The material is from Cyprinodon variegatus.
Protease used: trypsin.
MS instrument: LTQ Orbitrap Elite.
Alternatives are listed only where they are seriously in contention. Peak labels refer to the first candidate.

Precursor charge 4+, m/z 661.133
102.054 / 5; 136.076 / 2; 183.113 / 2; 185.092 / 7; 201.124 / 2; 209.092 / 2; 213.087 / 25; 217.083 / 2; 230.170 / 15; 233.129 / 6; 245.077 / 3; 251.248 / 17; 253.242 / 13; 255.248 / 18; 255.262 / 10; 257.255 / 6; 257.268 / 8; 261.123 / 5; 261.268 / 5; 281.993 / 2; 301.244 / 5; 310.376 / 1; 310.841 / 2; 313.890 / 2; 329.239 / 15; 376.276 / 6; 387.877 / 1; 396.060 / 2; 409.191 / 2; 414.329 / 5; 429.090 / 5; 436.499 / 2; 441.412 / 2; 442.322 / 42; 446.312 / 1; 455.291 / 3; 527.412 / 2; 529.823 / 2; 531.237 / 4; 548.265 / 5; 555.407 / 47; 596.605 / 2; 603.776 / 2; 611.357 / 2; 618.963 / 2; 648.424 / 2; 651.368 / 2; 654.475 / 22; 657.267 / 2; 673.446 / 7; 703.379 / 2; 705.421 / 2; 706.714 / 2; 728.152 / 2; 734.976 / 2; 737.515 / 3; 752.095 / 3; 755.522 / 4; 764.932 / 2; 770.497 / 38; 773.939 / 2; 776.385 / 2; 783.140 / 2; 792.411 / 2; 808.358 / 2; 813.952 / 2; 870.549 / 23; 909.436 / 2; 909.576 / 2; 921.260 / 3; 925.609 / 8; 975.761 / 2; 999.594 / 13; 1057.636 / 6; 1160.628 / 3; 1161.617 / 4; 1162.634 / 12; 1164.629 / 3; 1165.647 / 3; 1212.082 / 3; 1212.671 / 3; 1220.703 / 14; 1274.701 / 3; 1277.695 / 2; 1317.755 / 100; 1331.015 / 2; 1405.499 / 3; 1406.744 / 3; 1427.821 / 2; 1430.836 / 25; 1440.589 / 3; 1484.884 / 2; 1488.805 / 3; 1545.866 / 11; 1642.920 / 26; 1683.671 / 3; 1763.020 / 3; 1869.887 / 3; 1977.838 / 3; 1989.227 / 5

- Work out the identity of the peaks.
  y1 at 376.28; y4 at 673.45; y5 at 770.50; y7 at 1057.64; y8 at 1220.70; y9 at 1317.76; y10 at 1430.84; y11 at 1545.87; y12 at 1642.92; b1 at 329.24; b2 at 442.32; b3 at 555.41; b4 at 654.48; b5 at 755.52; b6 at 870.55; b7 at 999.59; y6-17 at 909.58; y6-17(2+) at 455.29; b5-18 at 737.52; a1 at 301.24; a2 at 414.33; a3 at 527.41; int VT-18 at 183.11; int PD-28 at 185.09; int VT at 201.12; int PD at 213.09; int TD at 217.08; int PY-28 at 233.13; int DE at 245.08; int PY at 261.12; int PYMR at 548.27; imm(E) at 102.05; imm(Y) at 136.08; whole tag at 230.17

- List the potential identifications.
  [TMT6plex]-VLIVTDEPDLPYMRPPLSK[TMT6plex] (high)

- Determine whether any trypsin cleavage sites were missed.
  No missed sites.

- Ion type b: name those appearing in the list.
  b1, b2, b3, b4, b5, b6 and b7.

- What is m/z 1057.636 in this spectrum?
  The peak at m/z 1057.636 belongs to y7, i.e. the last 7 residues (MRPPLSK), charge 1+.